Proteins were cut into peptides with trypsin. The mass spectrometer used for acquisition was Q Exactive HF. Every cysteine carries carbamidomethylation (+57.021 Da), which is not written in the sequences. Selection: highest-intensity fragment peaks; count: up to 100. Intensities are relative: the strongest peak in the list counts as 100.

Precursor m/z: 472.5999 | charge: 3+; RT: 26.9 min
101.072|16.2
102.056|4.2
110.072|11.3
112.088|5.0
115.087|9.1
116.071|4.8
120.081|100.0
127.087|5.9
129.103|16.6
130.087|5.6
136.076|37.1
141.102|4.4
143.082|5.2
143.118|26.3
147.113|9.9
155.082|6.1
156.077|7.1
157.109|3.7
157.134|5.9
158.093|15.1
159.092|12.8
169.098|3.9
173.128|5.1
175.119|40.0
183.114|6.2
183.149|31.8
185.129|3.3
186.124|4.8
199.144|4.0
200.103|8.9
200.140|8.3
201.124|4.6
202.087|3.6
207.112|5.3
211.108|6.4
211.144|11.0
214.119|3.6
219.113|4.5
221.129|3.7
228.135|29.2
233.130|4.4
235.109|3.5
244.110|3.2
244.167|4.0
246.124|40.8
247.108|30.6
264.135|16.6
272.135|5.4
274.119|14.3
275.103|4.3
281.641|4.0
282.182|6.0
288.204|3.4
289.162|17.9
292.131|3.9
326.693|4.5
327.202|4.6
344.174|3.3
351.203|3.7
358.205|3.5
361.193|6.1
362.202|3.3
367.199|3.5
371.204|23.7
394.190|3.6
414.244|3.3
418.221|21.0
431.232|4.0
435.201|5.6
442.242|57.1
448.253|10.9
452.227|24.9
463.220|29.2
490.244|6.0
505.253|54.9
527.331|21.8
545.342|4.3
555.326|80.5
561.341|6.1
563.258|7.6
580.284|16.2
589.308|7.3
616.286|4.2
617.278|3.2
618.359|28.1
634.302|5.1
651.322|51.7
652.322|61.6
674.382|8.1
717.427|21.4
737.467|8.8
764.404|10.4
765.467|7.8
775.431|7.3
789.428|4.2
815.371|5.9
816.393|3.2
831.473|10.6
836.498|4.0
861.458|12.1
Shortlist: {"RVDAIPIAQYGGR": "99%"}
Modified residues: none
Formula: C62H102N20O18
Theoretical neutral mass: 1414.7681 Da
Error: +6.9 ppm
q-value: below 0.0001
Residues whose order the peaks leave open: R1-D3
Peaks accounted for: 101.072 immonium Q | 112.088 immonium R-NH3 | 136.076 immonium Y | 157.109 y1-H2O | 158.093 y1-NH3 | 175.119 y1 | 272.135 y3-NH3 | 282.182 internal-AIP | 289.162 y3 | 326.693 b6 2+ | 371.204 b3 | 414.244 a4 | 431.232 y8 2+ | 435.201 y4-NH3 | 442.242 b4 | 452.227 y4 | 527.331 a5 | 555.326 b5 | 563.258 y5-NH3 | 580.284 y5 | 651.322 y6 | 737.467 a7 | 764.404 y7 | 765.467 b7 | 836.498 b8 | 861.458 y8